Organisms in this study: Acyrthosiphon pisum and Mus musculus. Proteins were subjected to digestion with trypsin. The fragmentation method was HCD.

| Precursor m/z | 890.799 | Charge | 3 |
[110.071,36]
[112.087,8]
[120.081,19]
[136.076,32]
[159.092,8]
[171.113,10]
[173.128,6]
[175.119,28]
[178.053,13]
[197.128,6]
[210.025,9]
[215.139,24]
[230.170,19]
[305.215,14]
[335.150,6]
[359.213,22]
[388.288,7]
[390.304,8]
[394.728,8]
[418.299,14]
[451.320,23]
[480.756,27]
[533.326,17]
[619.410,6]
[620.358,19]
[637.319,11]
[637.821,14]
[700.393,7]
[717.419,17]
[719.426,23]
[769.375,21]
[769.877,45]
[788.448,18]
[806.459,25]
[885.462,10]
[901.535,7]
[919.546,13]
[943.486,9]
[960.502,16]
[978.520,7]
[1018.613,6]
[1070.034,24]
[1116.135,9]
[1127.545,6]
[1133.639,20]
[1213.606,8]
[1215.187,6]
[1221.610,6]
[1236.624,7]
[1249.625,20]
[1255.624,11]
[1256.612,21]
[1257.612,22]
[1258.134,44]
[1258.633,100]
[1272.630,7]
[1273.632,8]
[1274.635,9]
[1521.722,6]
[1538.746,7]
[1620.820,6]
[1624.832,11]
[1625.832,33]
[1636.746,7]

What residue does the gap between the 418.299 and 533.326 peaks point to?
Subtraction gives 115.027, which matches the residue mass of aspartate (D) (115.027).

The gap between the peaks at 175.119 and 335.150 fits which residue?
Delta = 160.031; match: cysteine (C) with carbamidomethylation (residue mass 160.031).

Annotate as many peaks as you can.
175.119: y1, 335.150: y2, 717.419: y5, 359.213: y5(2+), 960.502: y7, 480.756: y7(2+), 1273.632: y10, 637.319: y10(2+), 769.375: y12(2+), 418.299: b1, 533.326: b2, 620.358: b3, 719.426: b4, 806.459: b5, 919.546: b6, 1018.613: b7, 1133.639: b8, 700.393: y5-NH3, 943.486: y7-NH3, 1255.624: y10-H2O, 1256.612: y10-NH3, 788.448: b5-H2O, 901.535: b6-H2O, 390.304: a1, 112.087: immonium R-NH3, 136.076: immonium Y, 305.215: intact tag, 637.821: y10(2+) M+1, 1257.612: y10-NH3 M+1, 1274.635: y10 M+1

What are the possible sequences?
#1 (tmtpro)-IDSVSLVDYTPTDQDLLRC(cam)R	0.99

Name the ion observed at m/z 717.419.
Peak m/z 717.419 -> y5: the last 5 residues (LLRCR), charge 1+.

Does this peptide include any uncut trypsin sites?
1 (after R18).

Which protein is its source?
Guanine nucleotide-binding protein G(olf) subunit alpha (Gnal, Q8CGK7, Mus musculus), residues 169 to 188.

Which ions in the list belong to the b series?
b1, b2, b3, b4, b5, b6, b7 and b8.